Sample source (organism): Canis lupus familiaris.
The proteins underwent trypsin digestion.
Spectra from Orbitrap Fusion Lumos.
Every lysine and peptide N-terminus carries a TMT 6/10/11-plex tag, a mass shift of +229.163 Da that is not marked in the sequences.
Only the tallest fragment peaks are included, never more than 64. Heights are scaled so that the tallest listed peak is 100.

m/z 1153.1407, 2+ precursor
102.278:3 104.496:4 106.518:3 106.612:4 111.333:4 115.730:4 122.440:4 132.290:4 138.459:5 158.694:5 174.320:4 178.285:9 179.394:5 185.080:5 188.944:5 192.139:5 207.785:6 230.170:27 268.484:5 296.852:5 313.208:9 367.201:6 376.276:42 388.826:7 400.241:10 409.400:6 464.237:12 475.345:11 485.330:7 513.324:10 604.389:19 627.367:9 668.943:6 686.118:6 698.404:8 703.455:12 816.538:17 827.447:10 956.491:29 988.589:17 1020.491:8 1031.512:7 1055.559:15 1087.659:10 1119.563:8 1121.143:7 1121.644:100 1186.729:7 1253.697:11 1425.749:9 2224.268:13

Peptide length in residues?
17 residues in total.

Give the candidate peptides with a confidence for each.
  M[Oxidation]SINAEEVVVGDLVEVK: 0.99

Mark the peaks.
- 376.28: y1
- 475.35: y2
- 604.39: y3
- 703.46: y4
- 816.54: y5
- 988.59: y7
- 1087.66: y8
- 1186.73: y9
- 464.24: b2
- 1020.49: b7
- 1119.56: b8
- 400.24: b2-CH4SO
- 513.32: b3-CH4SO
- 627.37: b4-CH4SO
- 698.40: b5-CH4SO
- 827.45: b6-CH4SO
- 956.49: b7-CH4SO
- 1055.56: b8-CH4SO
- 1253.70: b10-CH4SO
- 1425.75: b12-CH4SO
- 1121.14: precursor-CH4SO 2+
- 230.17: tag ion

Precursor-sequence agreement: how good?
The deviation from the calculated m/z of 1153.1399 is +0.7 ppm.

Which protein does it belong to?
Sodium/potassium-transporting ATPase subunit alpha (ATP1A1, A0A8C0RD05), residues 176 to 192.